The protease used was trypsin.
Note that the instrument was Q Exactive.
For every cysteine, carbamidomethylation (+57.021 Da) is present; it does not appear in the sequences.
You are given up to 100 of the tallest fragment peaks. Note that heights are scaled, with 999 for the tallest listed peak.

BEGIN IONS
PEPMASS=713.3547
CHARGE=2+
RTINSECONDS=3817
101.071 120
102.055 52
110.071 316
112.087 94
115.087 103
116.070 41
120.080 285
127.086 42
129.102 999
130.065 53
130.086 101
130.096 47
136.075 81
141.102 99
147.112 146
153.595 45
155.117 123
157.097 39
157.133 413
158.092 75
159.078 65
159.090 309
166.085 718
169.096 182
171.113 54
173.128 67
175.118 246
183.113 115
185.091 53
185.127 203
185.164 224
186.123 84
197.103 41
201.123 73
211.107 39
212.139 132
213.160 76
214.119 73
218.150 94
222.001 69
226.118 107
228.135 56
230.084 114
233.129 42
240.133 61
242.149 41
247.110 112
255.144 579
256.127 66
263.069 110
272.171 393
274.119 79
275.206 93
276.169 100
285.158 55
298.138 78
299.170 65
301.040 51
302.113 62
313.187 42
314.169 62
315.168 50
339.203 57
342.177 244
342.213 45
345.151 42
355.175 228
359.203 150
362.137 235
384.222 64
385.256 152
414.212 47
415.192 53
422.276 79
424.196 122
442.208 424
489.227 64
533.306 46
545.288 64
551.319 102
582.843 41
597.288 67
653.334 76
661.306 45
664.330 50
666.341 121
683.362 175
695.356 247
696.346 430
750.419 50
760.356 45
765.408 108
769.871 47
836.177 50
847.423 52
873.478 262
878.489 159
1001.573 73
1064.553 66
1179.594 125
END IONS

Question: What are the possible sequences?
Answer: VM(ox)DWLVDEFKK, 99%

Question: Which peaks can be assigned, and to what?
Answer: 102.055 = imm. E, 120.080 = imm. F, 129.102 = y1-H2O, 130.086 = y1-NH3, 147.112 = y1, 159.090 = imm. W, 183.113 = b2-CH4SO, 247.110 = b2, 275.206 = y2, 298.138 = b3-CH4SO, 362.137 = b3, 422.276 = y3, 533.306 = y4-H2O, 551.319 = y4, 661.306 = b5, 666.341 = y5, 760.356 = b6, 765.408 = y6, 878.489 = y7, 1064.553 = y8, 1179.594 = y9
Probable co-eluting peptide: AIELNKEPQLKPYIDIPR, charge 3, m/z 713.07; its peaks: 175.118 = y1, 185.127 = b2, 272.171 = y2, 314.169 = b3, 385.256 = y3, 873.478 = y7, 1001.573 = y8